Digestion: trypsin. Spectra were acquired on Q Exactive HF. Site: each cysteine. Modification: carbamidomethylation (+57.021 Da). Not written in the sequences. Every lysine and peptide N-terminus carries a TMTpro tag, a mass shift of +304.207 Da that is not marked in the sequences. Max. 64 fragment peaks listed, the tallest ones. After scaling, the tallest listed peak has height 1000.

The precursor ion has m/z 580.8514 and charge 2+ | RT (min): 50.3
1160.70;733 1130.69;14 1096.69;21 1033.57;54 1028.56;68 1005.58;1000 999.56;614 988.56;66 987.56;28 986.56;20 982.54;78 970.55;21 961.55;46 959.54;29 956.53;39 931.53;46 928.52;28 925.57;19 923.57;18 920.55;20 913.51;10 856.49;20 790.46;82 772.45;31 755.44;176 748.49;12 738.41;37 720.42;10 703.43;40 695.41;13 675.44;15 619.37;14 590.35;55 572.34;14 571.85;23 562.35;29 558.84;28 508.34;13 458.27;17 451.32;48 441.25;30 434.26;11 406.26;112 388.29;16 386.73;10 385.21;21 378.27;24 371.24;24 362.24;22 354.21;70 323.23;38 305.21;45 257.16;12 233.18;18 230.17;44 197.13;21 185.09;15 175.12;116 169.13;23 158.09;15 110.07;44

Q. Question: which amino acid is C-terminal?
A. R, arginine.

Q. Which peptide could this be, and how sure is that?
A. TPSISPVR
Confidence: very high

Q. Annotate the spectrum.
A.
mz,ion
158.09,y(1)-NH3
175.12,y(1)
257.16,y(2)-NH3
305.21,tag ion
354.21,y(3)-NH3
371.24,y(3)
378.27,a(1)
385.21,internal-PSIS
406.26,b(1)
441.25,y(4)-NH3
458.27,y(4)
562.35,a(3)
571.85,prec-H2O++
572.34,prec-NH3++
590.35,b(3)
675.44,a(4)
703.43,b(4)
738.41,y(7)-NH3
755.44,y(7)
772.45,b(5)-H2O
790.46,b(5)
1160.70,prec